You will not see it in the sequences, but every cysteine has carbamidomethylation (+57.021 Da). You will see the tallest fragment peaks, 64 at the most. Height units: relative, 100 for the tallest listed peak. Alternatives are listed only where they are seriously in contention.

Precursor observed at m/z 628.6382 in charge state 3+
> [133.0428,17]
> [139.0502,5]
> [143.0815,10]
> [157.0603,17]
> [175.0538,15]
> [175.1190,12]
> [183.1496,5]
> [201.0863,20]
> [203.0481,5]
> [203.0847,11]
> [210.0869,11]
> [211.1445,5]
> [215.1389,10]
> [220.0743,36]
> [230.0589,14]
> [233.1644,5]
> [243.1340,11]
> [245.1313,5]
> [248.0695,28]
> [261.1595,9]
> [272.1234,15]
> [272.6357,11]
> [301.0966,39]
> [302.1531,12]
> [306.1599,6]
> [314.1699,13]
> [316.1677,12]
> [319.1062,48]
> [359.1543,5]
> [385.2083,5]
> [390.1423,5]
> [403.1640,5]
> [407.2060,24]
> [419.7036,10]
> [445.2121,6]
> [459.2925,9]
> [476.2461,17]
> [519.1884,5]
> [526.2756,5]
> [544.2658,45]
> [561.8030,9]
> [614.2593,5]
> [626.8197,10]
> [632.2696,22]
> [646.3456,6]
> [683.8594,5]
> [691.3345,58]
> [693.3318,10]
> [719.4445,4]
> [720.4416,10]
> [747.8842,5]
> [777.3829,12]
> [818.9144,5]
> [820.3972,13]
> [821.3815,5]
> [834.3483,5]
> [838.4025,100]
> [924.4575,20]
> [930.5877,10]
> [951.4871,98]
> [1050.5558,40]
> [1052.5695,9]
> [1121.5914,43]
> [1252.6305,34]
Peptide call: CSAAEIMAVLFFHTMR (prob. 0.99)
Modifications: only the fixed ones
Matched intensity: 84%
Protein match: Transketolase (TKT, P29401)
Residues: 42-57
Protein's organism: Homo sapiens
Neutral mass: 1882.893 Da
Order taken from the database: C1-S2
Peaks accounted for: y1 at 175.1190, y2 at 306.1599, y3 at 407.2060, y4 at 544.2658, y4²⁺ at 272.6357, y5 at 691.3345, y6 at 838.4025, y6²⁺ at 419.7036, y7 at 951.4871, y7²⁺ at 476.2461, y8 at 1050.5558, y9 at 1121.5914, y10 at 1252.6305, y10²⁺ at 626.8197, y12²⁺ at 747.8842, y14²⁺ at 818.9144, b2 at 248.0695, b3 at 319.1062, b4 at 390.1423, b5 at 519.1884, b6 at 632.2696, b8 at 834.3483, y6-H2O at 820.3972, y6-NH3 at 821.3815, b2-H2O at 230.0589, b3-H2O at 301.0966, b6-H2O at 614.2593, a1 at 133.0428, a2 at 220.0743, AA internal at 143.0815, AE internal at 201.0863, MA internal at 203.0847, EI-CO internal at 215.1389, LF-CO internal at 233.1644, EI internal at 243.1340, IM internal at 245.1313, LF internal at 261.1595, AAE internal at 272.1234, MAV internal at 302.1531, AEI internal at 314.1699, IMA internal at 316.1677, SAAE internal at 359.1543, AAEI internal at 385.2083, AEIM internal at 445.2121

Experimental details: The sample material stems from Homo sapiens. Allele-specific transcription factor binding at colorectal cancer risk SNPs was mapped by DNA pulldown of nuclear extracts from colorectal cancer cell lines with reference or alternate allele oligonucleotides, followed by quantitative proteomics. The design compares the two alleles of each SNP, with rs1800734 studied in most depth across three cell lines. The sample: strain: LoVo. Fragmentation = HCD.